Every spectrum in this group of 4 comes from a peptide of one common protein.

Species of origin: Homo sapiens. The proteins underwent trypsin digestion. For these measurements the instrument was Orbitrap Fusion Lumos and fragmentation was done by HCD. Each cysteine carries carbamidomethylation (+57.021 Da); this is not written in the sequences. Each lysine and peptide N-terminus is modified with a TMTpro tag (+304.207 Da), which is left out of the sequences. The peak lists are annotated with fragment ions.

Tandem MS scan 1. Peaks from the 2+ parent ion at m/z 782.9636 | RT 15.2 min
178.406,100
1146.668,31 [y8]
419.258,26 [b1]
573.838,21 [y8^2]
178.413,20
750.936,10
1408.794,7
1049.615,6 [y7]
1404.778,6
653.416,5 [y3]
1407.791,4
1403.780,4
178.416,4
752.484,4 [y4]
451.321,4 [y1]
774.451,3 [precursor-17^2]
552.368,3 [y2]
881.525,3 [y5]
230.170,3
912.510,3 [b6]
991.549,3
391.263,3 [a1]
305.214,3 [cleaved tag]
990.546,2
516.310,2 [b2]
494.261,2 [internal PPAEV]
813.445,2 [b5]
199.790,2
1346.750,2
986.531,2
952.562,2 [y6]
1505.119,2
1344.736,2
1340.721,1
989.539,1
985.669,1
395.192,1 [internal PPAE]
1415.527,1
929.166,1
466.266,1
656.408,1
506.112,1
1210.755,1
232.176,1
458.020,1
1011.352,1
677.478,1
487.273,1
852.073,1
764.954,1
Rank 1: NPPAEVTTK (near certain)

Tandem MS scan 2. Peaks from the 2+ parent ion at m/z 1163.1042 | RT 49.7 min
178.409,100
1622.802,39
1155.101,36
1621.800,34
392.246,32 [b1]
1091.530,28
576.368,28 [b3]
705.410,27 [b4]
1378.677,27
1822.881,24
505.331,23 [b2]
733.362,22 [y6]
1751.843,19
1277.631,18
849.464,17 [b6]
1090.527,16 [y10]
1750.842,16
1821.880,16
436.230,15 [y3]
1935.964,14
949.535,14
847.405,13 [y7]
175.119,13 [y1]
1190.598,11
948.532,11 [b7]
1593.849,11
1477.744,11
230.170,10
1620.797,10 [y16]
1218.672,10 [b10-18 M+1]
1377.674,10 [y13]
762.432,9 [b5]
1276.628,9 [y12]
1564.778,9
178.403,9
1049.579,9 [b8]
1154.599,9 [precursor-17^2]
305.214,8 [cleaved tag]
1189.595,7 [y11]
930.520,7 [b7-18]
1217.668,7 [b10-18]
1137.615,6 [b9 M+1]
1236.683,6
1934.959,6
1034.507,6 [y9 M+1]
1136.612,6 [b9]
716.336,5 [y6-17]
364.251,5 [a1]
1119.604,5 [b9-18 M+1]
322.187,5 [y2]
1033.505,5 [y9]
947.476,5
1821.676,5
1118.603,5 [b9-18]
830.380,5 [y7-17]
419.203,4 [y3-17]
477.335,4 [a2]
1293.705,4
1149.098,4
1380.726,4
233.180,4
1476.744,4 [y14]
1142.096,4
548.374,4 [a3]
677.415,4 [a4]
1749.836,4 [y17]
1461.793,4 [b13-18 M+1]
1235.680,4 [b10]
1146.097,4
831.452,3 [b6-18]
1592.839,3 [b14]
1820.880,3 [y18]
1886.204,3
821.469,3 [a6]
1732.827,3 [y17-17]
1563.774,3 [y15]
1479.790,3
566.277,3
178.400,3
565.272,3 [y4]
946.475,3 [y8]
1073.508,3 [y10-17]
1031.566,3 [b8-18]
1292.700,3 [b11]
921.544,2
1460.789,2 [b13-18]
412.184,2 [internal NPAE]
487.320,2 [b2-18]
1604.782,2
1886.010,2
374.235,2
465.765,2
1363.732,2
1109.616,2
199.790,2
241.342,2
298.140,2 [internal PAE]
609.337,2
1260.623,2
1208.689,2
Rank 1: SLAEGSVTSVGSVNPAENFR (near certain)

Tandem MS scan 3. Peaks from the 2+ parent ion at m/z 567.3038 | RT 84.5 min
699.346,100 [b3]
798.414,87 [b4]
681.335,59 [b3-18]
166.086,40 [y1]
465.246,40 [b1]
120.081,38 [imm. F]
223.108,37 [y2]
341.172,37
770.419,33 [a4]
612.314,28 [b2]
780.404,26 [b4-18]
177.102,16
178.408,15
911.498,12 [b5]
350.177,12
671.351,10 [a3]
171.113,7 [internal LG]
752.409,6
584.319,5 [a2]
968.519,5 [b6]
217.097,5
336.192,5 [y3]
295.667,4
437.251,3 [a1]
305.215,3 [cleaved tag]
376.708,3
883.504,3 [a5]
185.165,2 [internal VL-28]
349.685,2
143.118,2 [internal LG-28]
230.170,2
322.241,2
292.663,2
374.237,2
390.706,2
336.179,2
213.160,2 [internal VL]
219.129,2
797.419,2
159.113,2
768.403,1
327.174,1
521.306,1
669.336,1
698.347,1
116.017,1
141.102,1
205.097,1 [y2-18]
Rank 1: CFSVLGF (near certain)

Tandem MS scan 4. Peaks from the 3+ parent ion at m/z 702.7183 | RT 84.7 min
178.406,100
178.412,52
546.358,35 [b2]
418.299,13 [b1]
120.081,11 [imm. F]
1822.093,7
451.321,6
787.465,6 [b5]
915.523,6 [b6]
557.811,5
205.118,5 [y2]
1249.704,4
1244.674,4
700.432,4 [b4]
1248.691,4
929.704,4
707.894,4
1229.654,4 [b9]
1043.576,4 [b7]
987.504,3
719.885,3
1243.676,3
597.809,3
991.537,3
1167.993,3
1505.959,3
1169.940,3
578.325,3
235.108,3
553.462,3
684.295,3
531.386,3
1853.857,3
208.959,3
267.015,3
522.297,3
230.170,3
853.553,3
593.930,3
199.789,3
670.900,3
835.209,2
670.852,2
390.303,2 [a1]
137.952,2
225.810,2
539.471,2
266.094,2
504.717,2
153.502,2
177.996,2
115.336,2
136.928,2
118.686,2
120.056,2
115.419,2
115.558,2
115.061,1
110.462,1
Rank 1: IQPGSQQADFLDALIVS (near certain)

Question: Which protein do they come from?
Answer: X-ray repair cross-complementing protein 5 (XRCC5, P13010).

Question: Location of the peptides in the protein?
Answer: IQPGSQQADFLDALIVS (98-114), CFSVLGF (339-345), NPPAEVTTK (517-525), SLAEGSVTSVGSVNPAENFR (580-599).

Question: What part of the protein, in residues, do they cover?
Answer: They cover 7% of the protein, 53 of its 732 residues.